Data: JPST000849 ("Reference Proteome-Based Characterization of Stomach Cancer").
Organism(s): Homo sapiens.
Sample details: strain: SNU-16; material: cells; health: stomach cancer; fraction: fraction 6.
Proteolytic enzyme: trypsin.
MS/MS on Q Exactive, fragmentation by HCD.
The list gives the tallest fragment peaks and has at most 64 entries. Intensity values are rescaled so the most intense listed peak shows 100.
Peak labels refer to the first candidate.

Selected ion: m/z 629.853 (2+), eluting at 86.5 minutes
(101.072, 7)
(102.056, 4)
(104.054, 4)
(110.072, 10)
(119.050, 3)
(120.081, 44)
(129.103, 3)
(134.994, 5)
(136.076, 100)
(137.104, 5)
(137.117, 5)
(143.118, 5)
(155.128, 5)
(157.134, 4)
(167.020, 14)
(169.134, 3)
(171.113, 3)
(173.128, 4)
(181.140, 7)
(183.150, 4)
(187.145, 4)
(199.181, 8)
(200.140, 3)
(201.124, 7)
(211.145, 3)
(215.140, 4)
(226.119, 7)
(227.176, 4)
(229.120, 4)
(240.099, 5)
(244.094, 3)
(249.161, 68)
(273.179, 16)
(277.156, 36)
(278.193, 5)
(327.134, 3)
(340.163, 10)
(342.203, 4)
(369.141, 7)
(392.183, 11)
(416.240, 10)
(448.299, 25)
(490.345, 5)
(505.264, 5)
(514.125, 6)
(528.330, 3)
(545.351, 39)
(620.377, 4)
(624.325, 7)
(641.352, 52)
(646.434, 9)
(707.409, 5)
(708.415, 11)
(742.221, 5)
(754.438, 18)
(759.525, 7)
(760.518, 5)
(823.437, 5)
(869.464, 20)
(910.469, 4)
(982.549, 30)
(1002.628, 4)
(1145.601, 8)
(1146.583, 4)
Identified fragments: 155.128 y1, 416.240 y3, 641.352 y5, 754.438 y6, 869.464 y7, 982.549 y8, 277.156 b2, 505.264 b4, 137.117 y1-H2O, 624.325 y5-NH3, 249.161 a2, 183.150 int(LP-CO), 201.124 int(LD-CO), 211.145 int(LP), 226.119 int(PQ), 229.120 int(LD), 340.163 int(PQN), 342.203 int(LDL), 392.183 int(YLD), 101.072 imm Q, 120.081 imm F, 136.076 imm Y
Possible sequences:
1. IYLDLPQNFK[Label:13C(6)15N(2)] (confidence 0.99)
Modified residues: a heavy SILAC label on K10 | Formula: C54[13C]6H91N11[15N]2O16 | Backbone bonds with an ion: 6 of 9 | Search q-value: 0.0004 | Neutral mass: 1257.691 Da